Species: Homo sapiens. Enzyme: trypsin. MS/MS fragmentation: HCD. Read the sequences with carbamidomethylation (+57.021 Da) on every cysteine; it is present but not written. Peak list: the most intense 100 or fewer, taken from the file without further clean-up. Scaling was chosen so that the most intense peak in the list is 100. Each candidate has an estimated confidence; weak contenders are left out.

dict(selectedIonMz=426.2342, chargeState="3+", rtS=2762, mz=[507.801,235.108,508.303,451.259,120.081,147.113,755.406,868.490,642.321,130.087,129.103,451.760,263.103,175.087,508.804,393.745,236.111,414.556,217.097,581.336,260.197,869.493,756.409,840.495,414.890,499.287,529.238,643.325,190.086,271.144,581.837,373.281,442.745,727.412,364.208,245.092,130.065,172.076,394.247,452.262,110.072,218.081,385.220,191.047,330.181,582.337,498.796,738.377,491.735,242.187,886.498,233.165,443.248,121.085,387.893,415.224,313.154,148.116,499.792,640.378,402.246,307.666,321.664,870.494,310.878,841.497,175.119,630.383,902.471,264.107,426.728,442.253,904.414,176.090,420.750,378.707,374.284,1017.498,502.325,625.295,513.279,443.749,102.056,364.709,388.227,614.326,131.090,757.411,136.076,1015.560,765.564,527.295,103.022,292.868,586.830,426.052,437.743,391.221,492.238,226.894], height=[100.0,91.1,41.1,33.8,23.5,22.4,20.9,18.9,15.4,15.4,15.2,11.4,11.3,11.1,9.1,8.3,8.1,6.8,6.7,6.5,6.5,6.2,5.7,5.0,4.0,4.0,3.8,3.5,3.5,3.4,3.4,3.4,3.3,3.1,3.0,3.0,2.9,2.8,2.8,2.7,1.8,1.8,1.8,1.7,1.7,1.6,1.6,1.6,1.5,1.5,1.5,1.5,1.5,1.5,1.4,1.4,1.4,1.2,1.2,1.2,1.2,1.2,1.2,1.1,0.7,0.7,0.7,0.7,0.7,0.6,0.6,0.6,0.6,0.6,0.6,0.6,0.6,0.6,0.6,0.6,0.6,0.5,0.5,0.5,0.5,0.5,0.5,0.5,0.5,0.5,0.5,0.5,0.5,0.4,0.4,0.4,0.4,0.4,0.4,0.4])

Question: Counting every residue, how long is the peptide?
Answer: A total of 10 residues.

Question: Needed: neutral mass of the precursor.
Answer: It comes to 1275.681 Da, via (m/z − 1.00728) × 3.

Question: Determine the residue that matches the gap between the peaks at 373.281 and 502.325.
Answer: The match is glutamate (E): gap 129.044, residue mass 129.043.

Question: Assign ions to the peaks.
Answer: 102.056 [imm E]; 120.081 [imm F]; 121.085 [imm F iso1]; 129.103 [y1-H2O]; 130.087 [y1-NH3]; 131.090 [y1-NH3 iso1]; 147.113 [y1]; 148.116 [y1 iso1]; 235.108 [a2]; 236.111 [a2 iso1]; 242.187 [y2-H2O]; 245.092 [b2-H2O]; 260.197 [y2]; 263.103 [b2]; 264.107 [b2 iso1]; 373.281 [y3]; 374.284 [y3 iso1]; 385.220 [int(LDR)]; 387.893 [y9^3]; 388.227 [y9^3 iso1]; 393.745 [y6^2]; 394.247 [y6^2 iso1]; 442.253 [y7-H2O^2]; 442.745 [y7-NH3^2]; 443.248 [y7-NH3^2 iso1]; 443.749 [y7-NH3^2 iso2]; 451.259 [y7^2]; 451.760 [y7^2 iso1]; 452.262 [y7^2 iso2]; 498.796 [y8-H2O^2]; 499.287 [y8-NH3^2]; 499.792 [y8-NH3^2 iso1]; 502.325 [y4]; 507.801 [y8^2]; 508.303 [y8^2 iso1]; 508.804 [y8^2 iso2]; 513.279 [int(LDRQ)]; 527.295 [int(RQEL)]; 529.238 [int(DRQE)]; 581.336 [y9^2]; 581.837 [y9^2 iso1]; 582.337 [y9^2 iso2]; 630.383 [y5]; 904.414 [b7]; 1017.498 [b8]

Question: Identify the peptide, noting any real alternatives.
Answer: DFLDRQELLK - 0.99